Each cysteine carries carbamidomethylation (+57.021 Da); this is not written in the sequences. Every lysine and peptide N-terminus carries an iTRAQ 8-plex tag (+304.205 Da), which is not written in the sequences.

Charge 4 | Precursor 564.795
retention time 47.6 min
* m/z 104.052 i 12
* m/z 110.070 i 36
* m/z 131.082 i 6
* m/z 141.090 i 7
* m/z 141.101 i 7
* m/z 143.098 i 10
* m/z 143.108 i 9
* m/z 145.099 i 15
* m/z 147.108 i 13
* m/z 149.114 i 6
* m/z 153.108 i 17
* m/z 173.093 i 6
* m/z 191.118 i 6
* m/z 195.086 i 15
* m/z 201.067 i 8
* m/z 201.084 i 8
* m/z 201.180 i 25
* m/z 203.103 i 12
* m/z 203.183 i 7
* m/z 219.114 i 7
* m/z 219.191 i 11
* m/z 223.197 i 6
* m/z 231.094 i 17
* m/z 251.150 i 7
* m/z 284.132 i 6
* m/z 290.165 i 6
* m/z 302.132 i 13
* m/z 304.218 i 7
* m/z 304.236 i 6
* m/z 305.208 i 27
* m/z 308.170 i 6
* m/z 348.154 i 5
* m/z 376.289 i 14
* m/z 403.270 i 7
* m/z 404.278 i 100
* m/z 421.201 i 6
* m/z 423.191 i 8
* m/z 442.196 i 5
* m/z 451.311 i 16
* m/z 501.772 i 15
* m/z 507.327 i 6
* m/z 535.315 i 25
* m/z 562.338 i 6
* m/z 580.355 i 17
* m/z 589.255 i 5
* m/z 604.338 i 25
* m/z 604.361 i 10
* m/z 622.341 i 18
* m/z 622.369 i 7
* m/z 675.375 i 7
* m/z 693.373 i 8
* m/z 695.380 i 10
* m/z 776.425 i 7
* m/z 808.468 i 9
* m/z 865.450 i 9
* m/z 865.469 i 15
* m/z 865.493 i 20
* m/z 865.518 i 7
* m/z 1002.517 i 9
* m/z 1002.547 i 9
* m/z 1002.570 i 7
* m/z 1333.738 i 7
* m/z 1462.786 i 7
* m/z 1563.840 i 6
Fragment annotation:
  104.052 M immonium
  110.070 H immonium
  195.086 HG internal
  201.084 EA internal
  203.103 TE-CO internal
  231.094 TE internal
  251.150 IH internal
  302.132 ATE internal
  305.208 tag ion
  308.170 IHG internal
  348.154 EAF internal
  376.289 a1
  404.278 b1
  451.311 y1
  501.772 y6 2+
  507.327 a2
  535.315 b2
  562.338 y2-H2O
  580.355 y2
  604.338 b3-H2O
  622.341 b3
  675.375 b4-H2O
  693.373 b4
  695.380 y3
  776.425 b5-H2O
  808.468 y4
  865.493 y5
  1002.547 y6
  1333.738 y9
  1462.786 y10
  1563.840 y11
Peptide call: VMSATEAFIHGLDEK (99%)
PTMs: only the fixed ones | Theoretical neutral mass: 2255.2081 Da | Cleavages seen: 12 of 14 | Protein match: ATP citrate synthase (Ahy_A05g025243, A0A445D8E6) | Protein's organism: Arachis hypogaea | Neutral mass: 2255.151 Da

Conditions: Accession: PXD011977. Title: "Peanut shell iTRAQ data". Taxon: Arachis hypogaea. Proteins were subjected to digestion with trypsin. For these measurements the instrument was TripleTOF 5600.